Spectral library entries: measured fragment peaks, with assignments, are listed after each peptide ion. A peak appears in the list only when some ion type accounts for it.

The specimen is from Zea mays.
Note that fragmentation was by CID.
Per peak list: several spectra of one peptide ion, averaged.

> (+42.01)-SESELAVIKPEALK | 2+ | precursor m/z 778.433
(260.192,1492) = y2
(328.105,1899) = b3-H2O
(346.117,1285) = b3
(457.150,9999) = b4-H2O
(475.156,7411) = b4
(476.165,1783) = b4 13C
(539.318,643) = y5-H2O
(557.322,6610) = y5
(570.232,689) = b5-H2O
(588.242,6188) = b5
(659.276,6097) = b6
(685.416,6620) = y6
(713.900,1523) = y13 2+
(758.342,4590) = b7
(769.415,2905) = p-H2O 2+
(798.500,7727) = y7
(897.563,7224) = y8
(968.600,7099) = y9
(1081.683,4422) = y10
Assignment confidence: 99%

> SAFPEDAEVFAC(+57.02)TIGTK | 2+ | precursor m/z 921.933
(542.203,972) = internal PEDAE
(641.268,879) = internal PEDAEV
(647.260,749) = b6
(662.307,2423) = y6-NH3
(679.336,861) = y6
(718.294,765) = b7
(750.370,1712) = y7
(760.838,530) = y14-NH3 2+
(769.354,9999) = y14 2+
(842.887,2519) = y15 2+
(847.328,617) = b8
(897.439,2517) = y8
(946.403,520) = b9
(996.502,1246) = y9
(1125.546,886) = y10
(1196.585,904) = y11
(1311.612,917) = y12
Assignment confidence: 99%

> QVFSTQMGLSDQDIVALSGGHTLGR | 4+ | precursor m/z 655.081
(228.130,1583) = b2
(375.198,1520) = b3
(446.148,3264) = internal SDQD
(648.345,4497) = y13 2+
(673.322,2358) = b6-H2O
(697.365,4177) = y7
(712.378,2614) = y14 2+
(769.889,3999) = y15 2+
(784.393,9999) = y8
(813.409,5634) = y16 2+
(861.378,2115) = b8-H2O
(879.394,4736) = b8
(897.478,3894) = y9
(963.965,1166) = y19 2+
(968.513,6777) = y10
(1067.577,3664) = y11
Assignment confidence: 99%

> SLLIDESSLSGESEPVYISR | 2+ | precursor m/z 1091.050
(314.200,905) = b3
(427.288,2305) = b4
(428.286,202) = b4 13C
(445.188,835) = internal IDES
(542.314,1671) = b5
(671.354,807) = b6
(734.413,9999) = y6
(827.411,2551) = b8-H2O
(845.414,1715) = b8
(863.453,1934) = y7
(930.501,845) = a9
(940.487,1866) = b9-H2O
(958.497,2589) = b9
(1045.537,1574) = b10
(1046.526,1143) = b10 13C
(1082.027,1768) = p-H2O 2+
(1136.548,2191) = y10
(1223.582,2007) = y11
(1231.598,536) = b12
Assignment confidence: 99%